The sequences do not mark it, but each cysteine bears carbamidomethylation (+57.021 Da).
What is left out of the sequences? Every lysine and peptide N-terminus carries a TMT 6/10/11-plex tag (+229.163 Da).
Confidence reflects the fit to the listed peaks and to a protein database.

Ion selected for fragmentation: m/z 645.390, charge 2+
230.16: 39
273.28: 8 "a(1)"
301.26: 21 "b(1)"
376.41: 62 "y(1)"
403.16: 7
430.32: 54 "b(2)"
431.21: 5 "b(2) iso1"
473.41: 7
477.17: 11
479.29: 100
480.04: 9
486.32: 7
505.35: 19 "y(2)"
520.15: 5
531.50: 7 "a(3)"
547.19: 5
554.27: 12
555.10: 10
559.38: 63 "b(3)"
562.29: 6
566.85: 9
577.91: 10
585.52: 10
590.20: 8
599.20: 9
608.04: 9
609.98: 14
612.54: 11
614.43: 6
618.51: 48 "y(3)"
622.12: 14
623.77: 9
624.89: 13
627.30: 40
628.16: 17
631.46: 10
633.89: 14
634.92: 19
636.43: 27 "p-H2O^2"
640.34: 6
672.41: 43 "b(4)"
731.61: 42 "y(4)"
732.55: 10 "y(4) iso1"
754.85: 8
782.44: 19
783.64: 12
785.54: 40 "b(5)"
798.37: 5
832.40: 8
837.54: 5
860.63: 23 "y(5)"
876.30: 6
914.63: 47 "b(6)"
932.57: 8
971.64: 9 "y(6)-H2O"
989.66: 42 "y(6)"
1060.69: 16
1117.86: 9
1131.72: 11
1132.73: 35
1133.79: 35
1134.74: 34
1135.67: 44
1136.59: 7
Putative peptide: AEEILEK
Confidence in the match: 0.85
Molecular formula: C52[13C]8H102N10[15N]2O18
Neutral mass: 1288.765 Da
Order not shown by the fragments: none

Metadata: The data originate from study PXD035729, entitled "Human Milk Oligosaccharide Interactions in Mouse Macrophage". Derived from Mus musculus. Sample conditions: strain: RAW 264.7; material: macrophage cells; extract: streptavidin enrichment of probe-crosslinked proteins. The protease here was trypsin. Spectra were acquired by CID fragmentation. Fragment m/z values are accurate only to about 0.5.